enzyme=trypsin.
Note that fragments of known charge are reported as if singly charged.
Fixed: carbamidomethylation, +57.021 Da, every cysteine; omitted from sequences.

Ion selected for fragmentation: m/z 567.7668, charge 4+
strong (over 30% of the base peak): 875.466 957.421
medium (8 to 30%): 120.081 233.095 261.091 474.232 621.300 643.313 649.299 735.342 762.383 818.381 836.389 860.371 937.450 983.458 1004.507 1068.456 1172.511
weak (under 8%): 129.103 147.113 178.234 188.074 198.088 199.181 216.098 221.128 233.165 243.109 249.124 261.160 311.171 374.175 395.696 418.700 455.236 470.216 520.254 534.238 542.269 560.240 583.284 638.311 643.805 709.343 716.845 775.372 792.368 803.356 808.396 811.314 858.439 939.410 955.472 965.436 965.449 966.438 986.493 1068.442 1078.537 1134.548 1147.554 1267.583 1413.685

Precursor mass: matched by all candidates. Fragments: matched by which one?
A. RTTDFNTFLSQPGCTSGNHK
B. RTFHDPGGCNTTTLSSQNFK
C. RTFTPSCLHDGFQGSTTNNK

Selected: A, RTTDFNTFLSQPGCTSGNHK. The matched b and y ions number 13 for A, 1 for B and 2 for C.

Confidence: high
What each peak is: 120.081 imm F, 129.103 y1-H2O, 147.113 y1, 198.088 internal NT-H2O, 216.098 internal NT, 221.128 internal TF-CO, 233.165 internal FL-CO, 249.124 internal TF, 261.160 internal FL, 418.700 b7^2, 455.236 y4, 474.232 b4, 534.238 y10-H2O^2, 542.269 y5, 583.284 b10-H2O^2, 621.300 b5, 643.313 y6, 735.342 b6, 808.396 a7, 818.381 b7-H2O, 836.389 b7, 860.371 y8, 939.410 y9-H2O, 957.421 y9, 965.449 b8-H2O, 966.438 b8-NH3, 983.458 b8, 1068.456 y10-NH3, 1078.537 b9-H2O, 1172.511 y11, 1267.583 y12-H2O